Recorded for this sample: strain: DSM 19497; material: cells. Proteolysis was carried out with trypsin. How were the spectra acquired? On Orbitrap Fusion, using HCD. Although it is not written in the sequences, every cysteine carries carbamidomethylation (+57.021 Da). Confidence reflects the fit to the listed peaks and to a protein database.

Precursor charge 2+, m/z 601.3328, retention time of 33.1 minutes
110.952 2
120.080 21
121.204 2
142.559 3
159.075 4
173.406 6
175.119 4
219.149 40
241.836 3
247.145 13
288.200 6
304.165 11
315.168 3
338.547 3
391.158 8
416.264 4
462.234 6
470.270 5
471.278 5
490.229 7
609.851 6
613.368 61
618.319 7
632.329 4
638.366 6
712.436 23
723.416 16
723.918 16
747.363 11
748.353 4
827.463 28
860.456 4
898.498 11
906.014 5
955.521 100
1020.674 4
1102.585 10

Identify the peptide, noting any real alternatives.
VFGADVPVELR (very strong)

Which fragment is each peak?
120.080	F immonium
175.119	y_1
219.149	a_2
247.145	b_2
288.200	y_2
304.165	b_3
391.158	internal FGAD
462.234	a_5
490.229	b_5
613.368	y_5
712.436	y_6
827.463	y_7
898.498	y_8
955.521	y_9
1102.585	y_10

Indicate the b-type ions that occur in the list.
b2, b3 and b5.

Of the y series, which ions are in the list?
y1, y2, y5, y6, y7, y8, y9 and y10.

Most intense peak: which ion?
That peak, m/z 955.521, is y_9: the last 9 residues (GADVPVELR), charge 1+.

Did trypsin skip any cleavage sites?
None were missed.